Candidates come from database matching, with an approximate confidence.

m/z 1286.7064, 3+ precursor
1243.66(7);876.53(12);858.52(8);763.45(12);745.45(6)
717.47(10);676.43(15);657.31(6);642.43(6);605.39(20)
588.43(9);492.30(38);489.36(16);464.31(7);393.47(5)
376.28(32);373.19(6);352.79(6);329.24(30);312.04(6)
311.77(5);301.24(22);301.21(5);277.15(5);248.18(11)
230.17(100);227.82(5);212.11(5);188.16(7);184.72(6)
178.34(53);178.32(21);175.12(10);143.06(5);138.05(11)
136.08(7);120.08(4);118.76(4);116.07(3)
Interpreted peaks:
376.28 → y1 +K[TMT6plex]
489.36 → y2 +I
588.43 → y3 +V
717.47 → y4 +E
329.24 → b1 +[TMT6plex]-V
492.30 → b2 +Y
605.39 → b3 +L
676.43 → b4 +A
763.45 → b5 +S
876.53 → b6 +L
745.45 → b5-H2O
858.52 → b6-H2O
301.24 → a1
464.31 → a2
277.15 → int. YL
120.08 → F immonium
136.08 → Y immonium
230.17 → whole tag
Matches:
1. [TMT6plex]-VYLASLETLDNGK[TMT6plex]PFQESYALDLDEVIK[TMT6plex] (high)
Modified residues: a TMT 6/10/11-plex tag on the N-terminus, a TMT 6/10/11-plex tag on K13 and a TMT 6/10/11-plex tag on K28
Formula: C168[13C]12H284N35[15N]3O54
Intensity explained: 65%
Backbone bonds with an ion: 10 of 27
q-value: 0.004
Protein: Aldehyde dehydrogenase X, mitochondrial (ALDH1B1, P30837)
Position in protein: 117-144
Species: Homo sapiens
Order taken from the database: E7-D24

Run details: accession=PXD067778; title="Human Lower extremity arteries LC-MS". In terms of species, the sample is from Homo sapiens. Sample conditions: material: lower extremity artery. The protease here was trypsin. How were the spectra acquired? On TripleTOF 5600, using HCD.